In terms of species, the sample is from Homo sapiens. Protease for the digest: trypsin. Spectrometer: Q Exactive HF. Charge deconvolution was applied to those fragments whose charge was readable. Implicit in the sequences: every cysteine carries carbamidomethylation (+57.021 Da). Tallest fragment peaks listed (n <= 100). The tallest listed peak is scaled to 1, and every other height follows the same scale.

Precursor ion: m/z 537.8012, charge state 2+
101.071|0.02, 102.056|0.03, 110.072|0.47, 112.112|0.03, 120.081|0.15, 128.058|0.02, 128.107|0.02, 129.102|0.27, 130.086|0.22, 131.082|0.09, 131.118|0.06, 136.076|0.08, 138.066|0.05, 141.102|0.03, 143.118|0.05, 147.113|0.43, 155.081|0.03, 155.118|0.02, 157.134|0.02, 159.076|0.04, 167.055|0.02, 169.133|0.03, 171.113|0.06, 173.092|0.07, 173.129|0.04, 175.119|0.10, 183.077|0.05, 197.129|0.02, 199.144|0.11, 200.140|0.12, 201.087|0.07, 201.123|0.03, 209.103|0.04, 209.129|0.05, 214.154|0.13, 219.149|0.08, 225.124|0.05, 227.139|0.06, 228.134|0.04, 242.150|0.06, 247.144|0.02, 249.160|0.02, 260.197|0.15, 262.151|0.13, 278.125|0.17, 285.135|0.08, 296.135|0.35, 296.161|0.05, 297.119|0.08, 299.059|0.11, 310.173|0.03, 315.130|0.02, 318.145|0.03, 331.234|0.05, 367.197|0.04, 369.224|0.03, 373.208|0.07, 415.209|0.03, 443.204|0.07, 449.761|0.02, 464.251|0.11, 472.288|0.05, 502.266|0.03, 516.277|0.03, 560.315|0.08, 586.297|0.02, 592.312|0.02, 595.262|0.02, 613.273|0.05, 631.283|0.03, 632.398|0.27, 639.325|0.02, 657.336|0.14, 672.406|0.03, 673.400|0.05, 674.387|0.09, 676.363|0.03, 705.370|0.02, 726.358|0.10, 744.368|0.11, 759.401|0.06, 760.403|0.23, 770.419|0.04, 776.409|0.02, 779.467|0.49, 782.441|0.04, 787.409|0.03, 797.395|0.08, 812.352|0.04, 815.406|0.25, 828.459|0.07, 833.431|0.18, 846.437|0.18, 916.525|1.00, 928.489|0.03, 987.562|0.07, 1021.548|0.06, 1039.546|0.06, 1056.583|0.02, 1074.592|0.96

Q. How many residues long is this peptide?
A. Residue count: 10.

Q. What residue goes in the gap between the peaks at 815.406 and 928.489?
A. A gap of 113.083 fits leucine or isoleucine (L/I), residue mass 113.084.

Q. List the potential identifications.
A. SAHFSTLAIK, almost certain

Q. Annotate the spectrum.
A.
y8+: 916.525
parent+: 1074.592
y7+: 779.467
immonium H: 110.072
y1+: 147.113
b3+: 296.135
y6+: 632.398
y1-H2O+: 129.102
b8+: 815.406
y1-NH3+: 130.086
b3-H2O+: 278.125
immonium F: 120.081
y2+: 260.197
b7+: 744.368
b7-H2O+: 726.358
a2+: 131.082
int. HF: 285.135
b8-H2O+: 797.395
int. STLA: 373.208
y9+: 987.562
b4+: 443.204
y3+: 331.234
b6-H2O+: 613.273
int. AH: 209.103
b2+: 159.076
b6+: 631.283
b9+: 928.489
a4+: 415.209
a8+: 787.409
y8-H2O++: 449.761